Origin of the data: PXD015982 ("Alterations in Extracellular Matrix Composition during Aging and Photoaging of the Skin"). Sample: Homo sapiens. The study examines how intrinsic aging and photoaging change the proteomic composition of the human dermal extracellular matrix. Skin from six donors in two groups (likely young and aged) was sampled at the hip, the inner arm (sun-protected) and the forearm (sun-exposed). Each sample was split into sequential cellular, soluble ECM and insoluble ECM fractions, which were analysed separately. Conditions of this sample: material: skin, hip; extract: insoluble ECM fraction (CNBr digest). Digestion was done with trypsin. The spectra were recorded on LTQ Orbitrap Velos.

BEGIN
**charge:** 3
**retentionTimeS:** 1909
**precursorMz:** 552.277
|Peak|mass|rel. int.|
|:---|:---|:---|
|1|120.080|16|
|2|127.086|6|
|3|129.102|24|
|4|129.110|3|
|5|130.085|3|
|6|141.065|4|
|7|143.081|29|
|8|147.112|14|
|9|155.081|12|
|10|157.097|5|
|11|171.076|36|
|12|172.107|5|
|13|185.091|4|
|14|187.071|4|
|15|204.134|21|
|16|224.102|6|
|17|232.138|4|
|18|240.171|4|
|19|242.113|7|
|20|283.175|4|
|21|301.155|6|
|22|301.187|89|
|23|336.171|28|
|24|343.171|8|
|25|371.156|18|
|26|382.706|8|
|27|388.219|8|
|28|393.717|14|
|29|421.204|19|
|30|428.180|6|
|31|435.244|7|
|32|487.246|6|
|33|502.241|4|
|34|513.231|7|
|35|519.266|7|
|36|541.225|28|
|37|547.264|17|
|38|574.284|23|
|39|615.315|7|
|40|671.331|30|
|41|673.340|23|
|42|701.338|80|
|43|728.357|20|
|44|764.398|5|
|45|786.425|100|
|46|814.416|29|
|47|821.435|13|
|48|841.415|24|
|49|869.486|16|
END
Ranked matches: {"GERGFPGLP(+15.99)GPSGEPGK": "90%"}
Elemental formula: C72H111N21O24; Calculated mass: 1653.8111 Da; Matched intensity: 86%; Backbone bonds with an ion: 12 of 16; Observed mass: 1653.809 Da
Identified fragments: imm F = 120.080, int(PG-CO) = 127.086, y(1)-H2O+ = 129.102, y(1)-NH3+ = 130.085, int(P(+15.99)G-CO) = 143.081, y(1)+ = 147.112, int(PG) = 155.081, int(PS-CO) = 157.097, int(P(+15.99)G) = 171.076, int(PS) = 185.091, b(2)+ = 187.071, y(2)+ = 204.134, int(GPS-H2O) = 224.102, int(GPS) = 242.113, y(3)-H2O+ = 283.175, y(3)+ = 301.187, y(7)++ = 336.171, b(3)+ = 343.171, int(PSGE) = 371.156, y(9)++ = 421.204, y(5)+ = 487.246, a(5)+ = 519.266, int(P(+15.99)GPSGE) = 541.225, b(5)+ = 547.264, y(6)+ = 574.284, y(7)+ = 671.331, a(7)+ = 673.340, b(7)+ = 701.338, y(8)+ = 728.357, a(8)+ = 786.425, b(8)+ = 814.416, y(9)+ = 841.415